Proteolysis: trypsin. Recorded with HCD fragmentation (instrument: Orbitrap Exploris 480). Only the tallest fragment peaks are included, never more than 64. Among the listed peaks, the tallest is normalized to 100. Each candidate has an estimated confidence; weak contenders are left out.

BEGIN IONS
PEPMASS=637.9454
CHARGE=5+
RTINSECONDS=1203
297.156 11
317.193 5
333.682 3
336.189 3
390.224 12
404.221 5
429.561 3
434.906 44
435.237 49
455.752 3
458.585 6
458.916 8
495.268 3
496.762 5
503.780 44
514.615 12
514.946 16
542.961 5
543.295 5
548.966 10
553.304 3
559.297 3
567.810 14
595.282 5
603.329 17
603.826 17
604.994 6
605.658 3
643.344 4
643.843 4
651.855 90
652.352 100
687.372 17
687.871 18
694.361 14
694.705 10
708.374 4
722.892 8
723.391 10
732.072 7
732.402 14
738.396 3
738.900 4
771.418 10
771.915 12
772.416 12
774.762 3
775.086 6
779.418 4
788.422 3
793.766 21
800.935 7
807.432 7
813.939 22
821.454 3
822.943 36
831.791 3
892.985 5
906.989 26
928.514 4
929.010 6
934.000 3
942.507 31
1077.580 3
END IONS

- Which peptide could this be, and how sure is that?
  VHKDDVLGQLNRPATPAAPAQPAGPRPNAAR, 99%

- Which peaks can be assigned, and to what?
  652.352: y13++ 13C
651.855: y13++
435.237: y13+++ 13C
434.906: y13+++
503.780: y10++
822.943: b15++
942.507: b18++
906.989: b17++
813.939: b15-H2O++
793.766: y24+++
687.871: y14++ 13C
687.372: y14++
603.826: y12++ 13C
603.329: y12++
514.946: y16+++ 13C
732.402: y22+++ 13C
567.810: y11++
772.416: b14++
771.915: y16++ 13C
514.615: y16+++
297.156: internal-PAQ
771.418: y16++
723.391: y15++ 13C
548.966: b15+++
722.892: y15++
458.916: y14+++ 13C
807.432: b7+
732.072: y22+++
604.994: b17+++
458.585: y14+++
317.193: y3+
404.221: b7++
595.282: b5+
496.762: b9++
643.843: y13-NH3++ 13C
643.344: y13-NH3++
934.000: b18-NH3++
774.762: y23+++
336.189: y10+++
553.304: b10++
559.297: y11-NH3++
495.268: y10-NH3++

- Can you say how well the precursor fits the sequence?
  We calculate m/z 637.9466, so the error is -1.9 ppm.